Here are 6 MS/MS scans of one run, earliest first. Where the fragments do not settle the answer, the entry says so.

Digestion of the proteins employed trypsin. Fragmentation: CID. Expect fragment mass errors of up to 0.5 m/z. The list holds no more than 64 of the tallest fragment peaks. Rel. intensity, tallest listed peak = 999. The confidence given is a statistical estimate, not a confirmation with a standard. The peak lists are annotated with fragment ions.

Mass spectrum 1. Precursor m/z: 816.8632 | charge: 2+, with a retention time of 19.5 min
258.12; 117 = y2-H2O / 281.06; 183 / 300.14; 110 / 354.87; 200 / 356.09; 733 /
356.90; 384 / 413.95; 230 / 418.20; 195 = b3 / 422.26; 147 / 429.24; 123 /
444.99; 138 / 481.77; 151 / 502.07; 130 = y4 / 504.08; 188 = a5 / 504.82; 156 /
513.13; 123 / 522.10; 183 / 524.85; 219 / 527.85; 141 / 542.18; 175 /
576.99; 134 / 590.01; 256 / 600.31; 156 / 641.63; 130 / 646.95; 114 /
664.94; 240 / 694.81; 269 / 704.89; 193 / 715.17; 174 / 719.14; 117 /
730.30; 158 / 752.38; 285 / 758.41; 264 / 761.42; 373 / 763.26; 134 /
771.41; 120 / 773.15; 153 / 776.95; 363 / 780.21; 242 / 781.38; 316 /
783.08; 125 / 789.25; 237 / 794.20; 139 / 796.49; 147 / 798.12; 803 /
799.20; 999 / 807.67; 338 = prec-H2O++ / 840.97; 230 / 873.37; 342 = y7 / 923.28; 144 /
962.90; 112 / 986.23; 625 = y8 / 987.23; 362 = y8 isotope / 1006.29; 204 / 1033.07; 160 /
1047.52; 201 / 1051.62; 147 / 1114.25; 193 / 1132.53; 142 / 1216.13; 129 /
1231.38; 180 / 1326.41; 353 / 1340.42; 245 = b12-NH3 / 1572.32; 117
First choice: C(+57.02)QEGGDIKENPEEK [90%]
Theoretical neutral mass: 1631.7097 Da
Matched intensity: 17%

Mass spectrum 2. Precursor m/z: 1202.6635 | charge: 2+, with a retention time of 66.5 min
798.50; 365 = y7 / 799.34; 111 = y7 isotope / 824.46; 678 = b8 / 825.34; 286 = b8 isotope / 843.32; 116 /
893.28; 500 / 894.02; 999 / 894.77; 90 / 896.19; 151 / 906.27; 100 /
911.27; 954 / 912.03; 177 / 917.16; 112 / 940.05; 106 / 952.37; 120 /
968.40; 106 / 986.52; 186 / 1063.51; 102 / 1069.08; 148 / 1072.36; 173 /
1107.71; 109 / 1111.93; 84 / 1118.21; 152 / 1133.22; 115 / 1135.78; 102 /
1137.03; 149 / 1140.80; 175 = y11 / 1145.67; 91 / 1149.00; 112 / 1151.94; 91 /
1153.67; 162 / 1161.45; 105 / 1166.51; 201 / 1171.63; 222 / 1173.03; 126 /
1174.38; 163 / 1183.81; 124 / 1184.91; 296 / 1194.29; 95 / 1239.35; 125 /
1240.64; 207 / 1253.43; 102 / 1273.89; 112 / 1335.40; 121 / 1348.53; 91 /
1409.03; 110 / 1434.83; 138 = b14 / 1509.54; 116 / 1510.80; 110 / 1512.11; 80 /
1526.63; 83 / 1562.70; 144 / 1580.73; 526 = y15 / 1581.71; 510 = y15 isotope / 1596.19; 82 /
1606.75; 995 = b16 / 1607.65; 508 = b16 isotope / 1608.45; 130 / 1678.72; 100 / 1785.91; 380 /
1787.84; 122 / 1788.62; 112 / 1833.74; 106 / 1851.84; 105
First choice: ARDIVPGDIVEVAVGDKVPADIR [45%] or ARDIVPGDIVEVAVGDKVPADLR [45%]
Mass alone cannot separate the I and L versions.

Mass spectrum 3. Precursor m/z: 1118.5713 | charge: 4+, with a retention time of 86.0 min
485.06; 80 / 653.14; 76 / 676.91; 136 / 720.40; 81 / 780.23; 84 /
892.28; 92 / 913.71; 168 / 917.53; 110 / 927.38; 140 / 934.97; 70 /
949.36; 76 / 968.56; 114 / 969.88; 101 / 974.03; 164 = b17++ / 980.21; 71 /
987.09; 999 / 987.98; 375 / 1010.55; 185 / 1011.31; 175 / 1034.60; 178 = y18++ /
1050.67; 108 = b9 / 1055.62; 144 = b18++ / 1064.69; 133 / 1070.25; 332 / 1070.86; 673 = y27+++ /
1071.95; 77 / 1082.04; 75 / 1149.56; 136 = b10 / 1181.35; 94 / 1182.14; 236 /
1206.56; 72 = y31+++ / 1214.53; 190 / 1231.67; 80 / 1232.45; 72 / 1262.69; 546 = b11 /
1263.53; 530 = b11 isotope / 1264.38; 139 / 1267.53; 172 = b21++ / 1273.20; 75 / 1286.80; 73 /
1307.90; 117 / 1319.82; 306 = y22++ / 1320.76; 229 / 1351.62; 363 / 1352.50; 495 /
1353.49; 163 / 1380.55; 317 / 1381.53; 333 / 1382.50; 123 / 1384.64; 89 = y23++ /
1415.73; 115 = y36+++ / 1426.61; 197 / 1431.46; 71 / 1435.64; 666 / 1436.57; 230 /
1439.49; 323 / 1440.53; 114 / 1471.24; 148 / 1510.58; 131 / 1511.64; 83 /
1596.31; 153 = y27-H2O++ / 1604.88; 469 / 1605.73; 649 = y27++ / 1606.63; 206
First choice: IIQEEKLPVVLPEDTEIYMYEASEETVIEEEHVTLPQK [90%]
Theoretical neutral mass: 4470.2291 Da
Matched intensity: 30%

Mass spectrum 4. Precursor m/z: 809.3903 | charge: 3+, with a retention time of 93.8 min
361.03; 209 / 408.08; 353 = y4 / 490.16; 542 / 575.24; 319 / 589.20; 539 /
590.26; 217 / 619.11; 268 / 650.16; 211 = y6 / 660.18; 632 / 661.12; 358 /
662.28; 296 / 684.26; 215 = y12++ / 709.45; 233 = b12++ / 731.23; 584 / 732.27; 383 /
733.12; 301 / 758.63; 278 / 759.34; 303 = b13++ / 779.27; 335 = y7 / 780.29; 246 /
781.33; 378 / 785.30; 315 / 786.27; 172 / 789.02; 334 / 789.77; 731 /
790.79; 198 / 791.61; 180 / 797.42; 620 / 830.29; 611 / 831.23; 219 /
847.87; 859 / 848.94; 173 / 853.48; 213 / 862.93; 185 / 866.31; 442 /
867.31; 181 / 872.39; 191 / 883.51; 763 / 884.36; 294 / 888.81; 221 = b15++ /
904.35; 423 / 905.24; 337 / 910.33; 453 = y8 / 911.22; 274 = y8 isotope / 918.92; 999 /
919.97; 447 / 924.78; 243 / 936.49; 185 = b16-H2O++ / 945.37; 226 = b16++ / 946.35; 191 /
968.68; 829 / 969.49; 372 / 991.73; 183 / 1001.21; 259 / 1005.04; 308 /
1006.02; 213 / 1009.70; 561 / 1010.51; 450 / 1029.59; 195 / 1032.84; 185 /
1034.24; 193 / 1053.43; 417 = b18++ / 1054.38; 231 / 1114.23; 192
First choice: KQESDWVSVVMQVMELESSSK [90%] or TASEMVLADDNFSTIVAAVEEGR via the M+1 peak [5%]
The fragments do not clearly separate these candidates.
Theoretical neutral mass: 2425.1505 Da
Matched intensity: 15%

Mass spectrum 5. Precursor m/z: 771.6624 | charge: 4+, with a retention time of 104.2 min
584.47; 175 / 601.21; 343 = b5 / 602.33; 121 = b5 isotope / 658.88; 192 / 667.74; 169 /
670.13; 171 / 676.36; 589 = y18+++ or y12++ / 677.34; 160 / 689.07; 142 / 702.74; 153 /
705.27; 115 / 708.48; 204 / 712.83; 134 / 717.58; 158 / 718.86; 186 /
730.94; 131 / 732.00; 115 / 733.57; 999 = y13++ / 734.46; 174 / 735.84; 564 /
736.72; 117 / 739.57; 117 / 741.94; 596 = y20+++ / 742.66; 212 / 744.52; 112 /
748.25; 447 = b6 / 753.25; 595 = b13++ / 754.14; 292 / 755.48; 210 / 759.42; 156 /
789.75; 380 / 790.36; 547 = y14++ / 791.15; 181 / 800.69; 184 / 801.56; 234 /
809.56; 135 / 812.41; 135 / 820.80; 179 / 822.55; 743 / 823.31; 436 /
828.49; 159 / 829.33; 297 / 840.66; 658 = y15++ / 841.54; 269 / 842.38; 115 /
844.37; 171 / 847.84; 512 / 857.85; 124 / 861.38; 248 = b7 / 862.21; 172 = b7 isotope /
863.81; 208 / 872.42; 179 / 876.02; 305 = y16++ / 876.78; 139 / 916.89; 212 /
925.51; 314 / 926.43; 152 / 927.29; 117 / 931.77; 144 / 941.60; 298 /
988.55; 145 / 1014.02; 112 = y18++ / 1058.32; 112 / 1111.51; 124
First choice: MLENIFLPVFEATINPQAHPDLSVFLK [90%]
Theoretical neutral mass: 3082.6202 Da
Matched intensity: 35%

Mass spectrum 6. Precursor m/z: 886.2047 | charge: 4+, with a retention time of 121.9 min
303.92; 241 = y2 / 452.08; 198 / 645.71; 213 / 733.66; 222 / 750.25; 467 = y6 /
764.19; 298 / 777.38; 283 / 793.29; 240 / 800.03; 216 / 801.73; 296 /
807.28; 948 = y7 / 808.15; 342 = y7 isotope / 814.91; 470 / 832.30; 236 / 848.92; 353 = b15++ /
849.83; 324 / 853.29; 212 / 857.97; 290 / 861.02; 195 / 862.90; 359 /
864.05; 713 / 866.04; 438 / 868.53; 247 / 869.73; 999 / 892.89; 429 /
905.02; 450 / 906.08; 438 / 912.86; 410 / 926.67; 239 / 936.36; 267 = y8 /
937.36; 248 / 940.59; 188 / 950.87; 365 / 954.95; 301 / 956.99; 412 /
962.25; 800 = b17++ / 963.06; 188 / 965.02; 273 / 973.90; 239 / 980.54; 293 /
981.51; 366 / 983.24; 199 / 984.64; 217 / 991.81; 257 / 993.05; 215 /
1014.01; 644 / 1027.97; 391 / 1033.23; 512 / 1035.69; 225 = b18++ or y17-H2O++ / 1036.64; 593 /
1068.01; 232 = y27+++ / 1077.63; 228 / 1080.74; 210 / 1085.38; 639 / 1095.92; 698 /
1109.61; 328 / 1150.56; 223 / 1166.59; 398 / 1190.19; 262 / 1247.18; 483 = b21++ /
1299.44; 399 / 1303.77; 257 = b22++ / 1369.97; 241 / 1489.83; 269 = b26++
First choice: NLIQLYAAIETSHEIILFMEYIEGGELFER [90%]
Theoretical neutral mass: 3540.7851 Da
Matched intensity: 21%